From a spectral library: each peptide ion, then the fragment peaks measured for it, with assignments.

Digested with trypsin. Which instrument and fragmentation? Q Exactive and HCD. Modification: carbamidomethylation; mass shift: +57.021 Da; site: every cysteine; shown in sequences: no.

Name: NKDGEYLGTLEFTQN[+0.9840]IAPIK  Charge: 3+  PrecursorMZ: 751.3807
159.091; 153,
169.097; 65 = int. AP,
169.133; 265,
171.149; 215,
181.097; 96,
183.149; 217 = int. PI-CO,
185.165; 79,
187.144; 217 = int. TL-CO,
197.128; 143 = int. TL-H2O,
199.144; 83,
201.123; 65,
204.134; 65,
209.092; 107,
211.144; 132 = int. PI,
213.159; 70,
215.139; 175 = int. TL,
217.133; 94,
221.128; 67 = int. FT-CO,
226.118; 113 = b2-NH3,
226.155; 74,
230.113; 118 = int. TQ,
243.133; 122 = int. LE,
243.145; 93 = b2,
244.092; 77 = int. QN[+0.9840],
248.160; 101,
249.123; 108 = int. FT,
254.149; 128,
260.196; 87 = y2,
302.098; 93 = int. DGE,
345.140; 150 = int. TQN[+0.9840],
357.249; 999 = y3,
358.172; 72 = b3,
361.244; 65,
376.182; 67,
428.286; 557 = y4,
465.160; 63 = int. DGEY,
480.724; 67 = b9-H2O++,
492.208; 80 = int. FTQN[+0.9840],
523.269; 77,
541.370; 179 = y5,
544.236; 97 = b5,
546.266; 243 = b10++,
546.767; 311 = b10++ iso1,
590.351; 105,
603.234; 72,
656.396; 247 = y6,
707.297; 222 = b6,
767.434; 86 = y7-NH3,
784.455; 206 = y7,
820.383; 166 = b7,
877.402; 107 = b8,
885.503; 367 = y8,
891.457; 77,
892.462; 79,
960.438; 205 = b9-H2O,
978.450; 217 = b9,
1027.529; 72,
1028.531; 74,
1032.571; 353 = y9,
1091.527; 204 = b10,
1092.525; 206 = b10 iso1,
1143.605; 81 = y10-H2O,
1161.614; 261 = y10,
1220.576; 128 = b11
Confidence: probable

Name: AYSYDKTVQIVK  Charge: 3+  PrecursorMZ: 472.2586
101.071; 34 = imm(Q),
102.055; 32,
103.055; 29,
110.071; 97,
112.087; 46,
115.087; 32,
120.081; 874,
129.102; 285 = y1-H2O,
130.065; 27,
130.086; 132 = y1-NH3,
136.076; 999 = imm(Y),
147.113; 215 = y1,
157.108; 25,
157.133; 32,
158.092; 45,
173.092; 24,
173.128; 44,
175.119; 125,
183.149; 38,
185.165; 126,
197.103; 32,
199.180; 62,
201.123; 31,
207.113; 537 = a2,
213.160; 63,
215.113; 29,
215.139; 32,
223.107; 282,
226.118; 42,
228.134; 30,
233.165; 291,
235.107; 84 = b2,
244.129; 47,
245.113; 66,
246.181; 101 = y2,
251.102; 67,
255.145; 56,
261.159; 50,
288.202; 45,
329.181; 26 = int. TVQ,
343.173; 36,
343.208; 67,
359.265; 31 = y3,
445.252; 29,
463.774; 108,
487.323; 26 = y4,
512.780; 156,
547.316; 27 = y9++,
568.296; 69,
577.301; 475,
586.391; 27 = y5,
590.832; 83 = y10++,
601.294; 25,
633.844; 198,
659.381; 42,
682.348; 29,
687.439; 74 = y6,
715.462; 37,
730.419; 97,
787.467; 33,
811.434; 87,
815.532; 31 = y7,
822.397; 40,
930.562; 54 = y8
Confidence: secure